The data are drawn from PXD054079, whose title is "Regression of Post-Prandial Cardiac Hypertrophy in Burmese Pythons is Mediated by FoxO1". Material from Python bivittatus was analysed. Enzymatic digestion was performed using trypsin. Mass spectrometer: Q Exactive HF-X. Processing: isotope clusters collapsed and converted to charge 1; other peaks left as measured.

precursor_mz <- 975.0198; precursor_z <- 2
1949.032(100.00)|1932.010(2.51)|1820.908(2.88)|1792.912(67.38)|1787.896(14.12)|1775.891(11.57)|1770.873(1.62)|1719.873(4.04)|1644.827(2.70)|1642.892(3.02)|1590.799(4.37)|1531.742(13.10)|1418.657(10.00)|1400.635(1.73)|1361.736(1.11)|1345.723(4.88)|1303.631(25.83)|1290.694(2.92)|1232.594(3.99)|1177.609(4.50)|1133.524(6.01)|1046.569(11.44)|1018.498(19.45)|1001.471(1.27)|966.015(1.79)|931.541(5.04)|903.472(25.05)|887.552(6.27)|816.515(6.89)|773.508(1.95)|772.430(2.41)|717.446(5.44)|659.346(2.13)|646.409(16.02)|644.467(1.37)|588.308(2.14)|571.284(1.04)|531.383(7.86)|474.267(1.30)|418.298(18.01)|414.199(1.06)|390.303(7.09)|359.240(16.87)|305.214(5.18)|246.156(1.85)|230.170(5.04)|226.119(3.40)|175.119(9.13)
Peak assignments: y_1+ 175.12, y_2+ 246.16, tag ion 305.21, y_3+ 359.24, a_1+ 390.30, int. LAND 414.20, b_1+ 418.30, y_4+ 474.27, b_2+ 531.38, y_5-NH3+ 571.28, y_5+ 588.31, b_3+ 646.41, y_6+ 659.35, b_4+ 717.45, y_7+ 772.43, b_5+ 816.52, y_8+ 903.47, b_6+ 931.54, precursor-H2O++ 966.02, y_9-NH3+ 1001.47, y_9+ 1018.50, b_7+ 1046.57, y_10+ 1133.52, b_8+ 1177.61, y_11+ 1232.59, b_9+ 1290.69, y_12+ 1303.63, b_10+ 1361.74, y_13-H2O+ 1400.64, y_13+ 1418.66, y_14+ 1531.74, b_12+ 1590.80, precursor+ 1949.03
Match: [TMTpro]-LLDAVDDMLANDIAR (prob. 99%)
Modified residues: a TMTpro tag on the N-terminus | Chemical formula: C77[13C]7H142N20[15N]2O28S | Precursor error: -0.5 ppm | Taxon: Python bivittatus | Observed mass: 1948.025 Da | Residues the ladder does not order: none